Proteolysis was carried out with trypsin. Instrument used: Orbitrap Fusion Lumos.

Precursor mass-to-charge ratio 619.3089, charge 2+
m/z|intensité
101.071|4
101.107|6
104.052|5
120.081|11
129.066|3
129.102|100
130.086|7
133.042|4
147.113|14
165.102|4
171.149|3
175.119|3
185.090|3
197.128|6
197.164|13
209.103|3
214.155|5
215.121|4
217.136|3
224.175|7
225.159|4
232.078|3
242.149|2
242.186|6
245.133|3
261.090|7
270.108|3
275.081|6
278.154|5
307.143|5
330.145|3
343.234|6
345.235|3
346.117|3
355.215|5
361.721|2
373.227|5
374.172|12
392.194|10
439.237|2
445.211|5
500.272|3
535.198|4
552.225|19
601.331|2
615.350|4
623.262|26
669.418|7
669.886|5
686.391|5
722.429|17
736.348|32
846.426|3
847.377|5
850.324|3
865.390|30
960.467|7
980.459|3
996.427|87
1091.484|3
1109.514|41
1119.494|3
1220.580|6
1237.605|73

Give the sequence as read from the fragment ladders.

Precursor at m/z 619.3089 and 2+, hence neutral mass 1236.603 Da.

y ladder (C-terminus first), start = water + proton (19.018):
y1 147.113: +128.095 = K
y2 278.154: +131.041 = M
y3 392.194: +114.040 = N
y4 552.225: +160.031 = C(+57.02)
y5 623.262: +71.037 = A
y6 736.348: +113.086 = L/I
y7 865.390: +129.042 = E
y8 996.427: +131.037 = M
y9 1109.514: +113.087 = L/I
What is left from the last y ion to MH+: 128.10 = K

The b ladder begins at 1.007 (a proton) and is read from the N-terminus:
b2 242.186: +241.179 = a gap that fits K + L/I (order open)
b3 373.227: +131.041 = M
b5 615.350: +242.123 = a gap that fits E + L/I, or K + N (order open)
b6 686.391: +71.041 = A
b7 846.426: +160.035 = C(+57.02)
b8 960.467: +114.041 = N
Last b ion to whole peptide (MH+, less water): 259.13 = a gap that fits K + M (order open)

The matched peptide reads KLMELAC(cam)NMK and has a calculated mass of 1236.603 Da. The steps do not tell L from I, so the letters chosen there are not shown by the ladders.

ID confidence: 99%
Assigned peaks:
y1-18: 129.102
y8: 996.427
precursor: 1237.605
y9: 1109.514
y6: 736.348
y7: 865.390
y5: 623.262
y4: 552.225
y1: 147.113
LME internal: 374.172
y3: 392.194
b8: 960.467
y1-17: 130.086
ME internal: 261.090
b2-18: 224.175
C(cam)N internal: 275.081
b2: 242.186
a1: 101.107
b3-18: 355.215
immonium M: 104.052
y7-18: 847.377
MELA internal: 445.211
b3: 373.227
y2: 278.154
b6: 686.391
y4-17: 535.198
b5: 615.350
b2-17: 225.159
immonium C(cam): 133.042
AC(cam)N internal: 346.117
LM internal: 245.133
b7: 846.426
a3: 345.235
LM-28 internal: 217.136